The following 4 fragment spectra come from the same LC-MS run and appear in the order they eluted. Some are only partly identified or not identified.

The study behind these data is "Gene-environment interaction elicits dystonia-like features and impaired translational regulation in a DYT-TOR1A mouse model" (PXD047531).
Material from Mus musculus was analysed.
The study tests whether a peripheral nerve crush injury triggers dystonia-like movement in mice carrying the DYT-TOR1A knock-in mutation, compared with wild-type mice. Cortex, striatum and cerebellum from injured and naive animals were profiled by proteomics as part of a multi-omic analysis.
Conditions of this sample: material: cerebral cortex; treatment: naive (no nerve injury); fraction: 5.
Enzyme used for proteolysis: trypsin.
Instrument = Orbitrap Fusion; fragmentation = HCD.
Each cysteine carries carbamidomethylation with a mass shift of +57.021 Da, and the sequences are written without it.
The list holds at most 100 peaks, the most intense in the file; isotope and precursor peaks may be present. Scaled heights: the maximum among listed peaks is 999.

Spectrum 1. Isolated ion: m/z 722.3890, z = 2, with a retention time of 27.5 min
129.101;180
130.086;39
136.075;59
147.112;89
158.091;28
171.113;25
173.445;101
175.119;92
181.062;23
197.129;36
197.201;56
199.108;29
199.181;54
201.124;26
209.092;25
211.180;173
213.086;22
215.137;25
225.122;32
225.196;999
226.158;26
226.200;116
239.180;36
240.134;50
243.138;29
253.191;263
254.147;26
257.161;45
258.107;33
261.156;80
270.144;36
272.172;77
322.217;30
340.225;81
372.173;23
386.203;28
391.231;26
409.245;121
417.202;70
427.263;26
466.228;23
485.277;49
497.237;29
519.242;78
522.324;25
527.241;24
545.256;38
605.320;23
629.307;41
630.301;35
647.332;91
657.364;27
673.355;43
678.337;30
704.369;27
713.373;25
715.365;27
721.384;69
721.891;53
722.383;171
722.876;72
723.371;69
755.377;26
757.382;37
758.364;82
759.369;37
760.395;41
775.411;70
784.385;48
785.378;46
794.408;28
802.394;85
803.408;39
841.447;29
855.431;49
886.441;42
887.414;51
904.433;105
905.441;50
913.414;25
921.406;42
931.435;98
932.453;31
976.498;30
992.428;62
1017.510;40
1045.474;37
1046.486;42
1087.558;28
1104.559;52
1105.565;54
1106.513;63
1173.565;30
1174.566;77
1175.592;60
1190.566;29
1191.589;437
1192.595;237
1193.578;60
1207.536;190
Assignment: (+26)-IISSIEQKEENK [moderate]
Interpreted peaks:
129.10,y(1)-H2O
130.09,y(1)-NH3
147.11,y(1)
201.12,int(IS)
225.20,a(2)
226.20,a(2) M+1
253.19,b(2)
257.16,int(QK)
258.11,int(EQ)
261.16,y(2)
322.22,b(3)-H2O
340.23,b(3)
386.20,int(EQK)
409.25,b(4)-H2O
417.20,int(SSIE)
427.26,b(4)
519.24,y(4)
522.32,b(5)-H2O
630.30,y(5)-NH3
647.33,y(5)
713.37,p-H2O++
757.38,y(6)-H2O
758.36,y(6)-NH3
759.37,y(6)-NH3 M+1
775.41,y(6)
886.44,y(7)-H2O
887.41,y(7)-NH3
904.43,y(7)
905.44,y(7) M+1
1017.51,y(8)
1104.56,y(9)
1105.57,y(9) M+1
1173.57,y(10)-H2O
1174.57,y(10)-NH3
1191.59,y(10)
1192.60,y(10) M+1

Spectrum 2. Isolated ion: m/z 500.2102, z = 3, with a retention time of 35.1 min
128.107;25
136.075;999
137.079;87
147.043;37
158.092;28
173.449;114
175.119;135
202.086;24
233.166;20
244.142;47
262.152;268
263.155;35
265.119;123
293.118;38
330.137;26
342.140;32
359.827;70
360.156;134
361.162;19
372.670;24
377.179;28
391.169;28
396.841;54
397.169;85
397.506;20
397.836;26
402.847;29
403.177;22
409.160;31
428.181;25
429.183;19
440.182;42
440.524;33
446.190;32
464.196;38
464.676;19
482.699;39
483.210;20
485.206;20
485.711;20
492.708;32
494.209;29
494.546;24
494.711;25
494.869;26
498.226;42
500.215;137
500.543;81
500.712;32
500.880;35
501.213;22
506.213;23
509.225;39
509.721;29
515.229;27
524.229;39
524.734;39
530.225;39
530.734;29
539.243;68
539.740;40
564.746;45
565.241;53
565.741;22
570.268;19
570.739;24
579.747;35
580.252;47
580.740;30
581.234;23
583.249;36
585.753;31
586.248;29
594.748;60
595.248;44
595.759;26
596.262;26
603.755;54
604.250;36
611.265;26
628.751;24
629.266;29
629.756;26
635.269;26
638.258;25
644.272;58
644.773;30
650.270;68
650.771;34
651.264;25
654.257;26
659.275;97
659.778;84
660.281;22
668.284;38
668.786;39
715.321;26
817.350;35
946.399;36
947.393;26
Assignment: YEELFPAFSDSR with a calcium ion in place of two protons (+37.947 Da); the site is not settled [strong]
Interpreted peaks:
136.08,immonium Y
137.08,immonium Y M+1
158.09,y(1)-NH3
175.12,y(1)
244.14,y(2)-H2O
262.15,y(2)
263.16,y(2) M+1
265.12,a(2)
293.12,b(2)
359.83,y(9)+++
409.16,y(7)++
482.70,y(8)++
494.21,p-H2O+++
494.55,p-H2O+++ M+1
500.22,p+++
530.23,y(9)-H2O++
530.73,y(9)-NH3++
539.24,y(9)++
539.74,y(9)++ M+1
594.75,y(10)-H2O++
595.25,y(10)-H2O++ M+1
603.76,y(10)++
659.28,y(11)-H2O++
659.78,y(11)-H2O++ M+1
660.28,y(11)-H2O++ M+2
668.28,y(11)++
668.79,y(11)++ M+1

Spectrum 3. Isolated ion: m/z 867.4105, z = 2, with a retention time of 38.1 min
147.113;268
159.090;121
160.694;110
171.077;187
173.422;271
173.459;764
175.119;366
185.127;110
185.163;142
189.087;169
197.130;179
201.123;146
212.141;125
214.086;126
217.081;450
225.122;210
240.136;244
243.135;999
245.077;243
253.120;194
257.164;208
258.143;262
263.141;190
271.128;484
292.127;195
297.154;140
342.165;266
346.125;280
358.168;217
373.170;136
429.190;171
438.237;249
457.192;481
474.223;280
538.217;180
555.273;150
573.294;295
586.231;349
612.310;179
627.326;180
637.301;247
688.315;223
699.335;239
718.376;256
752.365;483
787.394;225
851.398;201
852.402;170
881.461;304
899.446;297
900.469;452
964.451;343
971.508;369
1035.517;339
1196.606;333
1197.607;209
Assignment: (ac)-DLADELALVDVM(ox)EDK [strong]
PTMs: acetylation on the N-terminus and oxidation on M12; Chemical formula: C73H120N16O30S; Matched intensity: 39%
Interpreted peaks:
147.11,y(1)
243.14,a(2)
253.12,b(2)-H2O
271.13,b(2)
342.17,b(3)
373.17,y(3)-H2O
457.19,b(4)
474.22,y(8)-NH3++
538.22,y(4)
586.23,b(5)
688.32,y(12)-NH3++
900.47,y(8)-CH4SO
964.45,y(8)
971.51,y(9)-CH4SO
1035.52,y(9)
1196.61,b(11)
1197.61,b(11) M+1

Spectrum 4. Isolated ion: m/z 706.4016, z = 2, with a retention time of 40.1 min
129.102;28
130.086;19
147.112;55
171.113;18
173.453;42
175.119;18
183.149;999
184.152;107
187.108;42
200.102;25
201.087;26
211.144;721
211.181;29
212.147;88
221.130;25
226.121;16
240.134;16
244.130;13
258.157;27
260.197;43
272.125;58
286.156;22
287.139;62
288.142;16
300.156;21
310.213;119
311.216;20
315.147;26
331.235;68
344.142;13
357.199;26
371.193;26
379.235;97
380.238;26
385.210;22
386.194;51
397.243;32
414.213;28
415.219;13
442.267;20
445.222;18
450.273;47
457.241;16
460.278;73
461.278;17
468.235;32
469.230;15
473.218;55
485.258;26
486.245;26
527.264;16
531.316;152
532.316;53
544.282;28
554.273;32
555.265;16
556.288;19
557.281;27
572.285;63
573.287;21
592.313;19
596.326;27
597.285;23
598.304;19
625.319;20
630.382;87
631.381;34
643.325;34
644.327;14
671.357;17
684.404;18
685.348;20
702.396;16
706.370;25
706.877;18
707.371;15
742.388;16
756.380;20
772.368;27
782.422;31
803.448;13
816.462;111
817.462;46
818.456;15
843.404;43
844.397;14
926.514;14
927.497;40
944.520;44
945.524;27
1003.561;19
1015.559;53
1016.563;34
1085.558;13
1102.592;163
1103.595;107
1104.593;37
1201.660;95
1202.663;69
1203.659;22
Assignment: (+26)-ALVSAQWVAEALK [strong]
PTMs: an acetaldehyde adduct on the N-terminus; Matched intensity: 78%
Interpreted peaks:
129.10,y(1)-H2O
130.09,y(1)-NH3
147.11,y(1)
171.11,int(VA)
183.15,a(2)
184.15,a(2) M+1
187.11,int(VS)
200.10,int(AQ)
201.09,int(AE)
211.14,b(2)
212.15,b(2) M+1
260.20,y(2)
272.13,int(AEA)
286.16,int(WV)
300.16,int(VAE)
310.21,b(3)
311.22,b(3) M+1
315.15,int(QW)
331.24,y(3)
371.19,int(VAEA)
379.24,b(4)-H2O
380.24,b(4)-H2O M+1
385.21,int(AEAL)
397.24,b(4)
414.21,int(QWV)
415.22,int(QWV) M+1
442.27,y(4)-H2O
450.27,b(5)-H2O
460.28,y(4)
461.28,y(4) M+1
473.22,int(SAQW)
531.32,y(5)
532.32,y(5) M+1
630.38,y(6)
631.38,y(6) M+1
782.42,b(7)
816.46,y(7)
817.46,y(7) M+1
926.51,y(8)-H2O
927.50,y(8)-NH3
944.52,y(8)
945.52,y(8) M+1
1015.56,y(9)
1016.56,y(9) M+1
1085.56,y(10)-NH3
1102.59,y(10)
1103.60,y(10) M+1
1104.59,y(10) M+2
1201.66,y(11)
1202.66,y(11) M+1
1203.66,y(11) M+2